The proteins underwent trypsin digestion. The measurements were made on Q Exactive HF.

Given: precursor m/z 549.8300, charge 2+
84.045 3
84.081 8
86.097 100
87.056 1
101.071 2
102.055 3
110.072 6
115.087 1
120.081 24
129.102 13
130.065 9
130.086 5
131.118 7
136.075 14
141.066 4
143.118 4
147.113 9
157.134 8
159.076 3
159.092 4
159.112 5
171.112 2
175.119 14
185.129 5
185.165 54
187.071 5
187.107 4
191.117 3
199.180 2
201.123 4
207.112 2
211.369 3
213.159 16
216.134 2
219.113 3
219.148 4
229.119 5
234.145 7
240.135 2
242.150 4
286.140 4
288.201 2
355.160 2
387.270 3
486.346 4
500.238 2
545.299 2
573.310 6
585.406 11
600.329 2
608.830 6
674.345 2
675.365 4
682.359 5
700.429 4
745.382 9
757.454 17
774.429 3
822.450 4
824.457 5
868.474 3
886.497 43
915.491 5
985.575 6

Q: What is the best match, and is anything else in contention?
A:
1. IVEGDVVVIR, probability 0.99

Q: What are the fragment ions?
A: immonium E-H2O = 84.045; immonium L/I = 86.097; immonium E = 102.055; internal EG-CO = 159.076; y1 = 175.119; a2 = 185.165; internal EG = 187.071; internal VE-CO = 201.123; b2 = 213.159; internal VE = 229.119; internal VEG = 286.140; y2 = 288.201; y3 = 387.270; y5 = 585.406; y6 = 700.429; y7 = 757.454; y8 = 886.497; y9 = 985.575

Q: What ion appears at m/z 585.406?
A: Identity of m/z 585.406: y5 - the last 5 residues (VVVIR), charge 1+.

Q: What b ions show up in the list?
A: b2.

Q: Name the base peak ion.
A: m/z 86.097 is assigned as immonium L/I, that is, the immonium ion of leucine or isoleucine.